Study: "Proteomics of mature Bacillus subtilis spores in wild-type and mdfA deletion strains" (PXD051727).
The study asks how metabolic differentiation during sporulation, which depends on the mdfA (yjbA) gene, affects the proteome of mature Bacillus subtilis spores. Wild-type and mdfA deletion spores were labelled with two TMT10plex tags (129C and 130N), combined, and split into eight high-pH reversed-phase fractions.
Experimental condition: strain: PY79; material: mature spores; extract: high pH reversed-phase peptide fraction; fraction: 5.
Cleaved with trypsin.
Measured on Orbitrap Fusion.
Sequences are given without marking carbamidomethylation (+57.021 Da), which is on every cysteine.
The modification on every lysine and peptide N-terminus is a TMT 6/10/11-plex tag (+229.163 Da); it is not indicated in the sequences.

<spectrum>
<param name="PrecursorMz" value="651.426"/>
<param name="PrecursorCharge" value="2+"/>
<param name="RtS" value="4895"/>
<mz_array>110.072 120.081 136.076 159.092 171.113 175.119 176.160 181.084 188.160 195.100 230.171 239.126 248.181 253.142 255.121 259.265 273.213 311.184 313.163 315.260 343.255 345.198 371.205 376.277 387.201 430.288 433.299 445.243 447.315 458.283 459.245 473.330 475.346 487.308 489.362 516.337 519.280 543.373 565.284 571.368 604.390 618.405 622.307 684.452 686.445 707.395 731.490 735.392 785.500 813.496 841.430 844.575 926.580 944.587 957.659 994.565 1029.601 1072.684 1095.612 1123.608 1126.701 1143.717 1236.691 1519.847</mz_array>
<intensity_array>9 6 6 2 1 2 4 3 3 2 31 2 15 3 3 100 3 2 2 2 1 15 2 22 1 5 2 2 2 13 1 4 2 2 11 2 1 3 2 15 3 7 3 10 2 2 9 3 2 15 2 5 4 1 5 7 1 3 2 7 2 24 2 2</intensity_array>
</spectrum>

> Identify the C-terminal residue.
The residue is lysine (K).

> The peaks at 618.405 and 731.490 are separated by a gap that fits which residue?
The gap is 113.085, which matches leucine or isoleucine (L/I), residue mass 113.084.

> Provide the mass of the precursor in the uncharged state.
1300.837 Da, from (m/z − 1.00728) × 2.

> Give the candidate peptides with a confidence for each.
DLLLELK - 99%

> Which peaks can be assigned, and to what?
376.277 y1 | 489.362 y2 | 618.405 y3 | 731.490 y4 | 844.575 y5 | 957.659 y6 | 345.198 b1 | 458.283 b2 | 571.368 b3 | 684.452 b4 | 813.496 b5 | 926.580 b6 | 430.288 a2 | 543.373 a3 | 785.500 a5 | 230.171 tag ion

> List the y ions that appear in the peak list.
y1, y2, y3, y4, y5 and y6.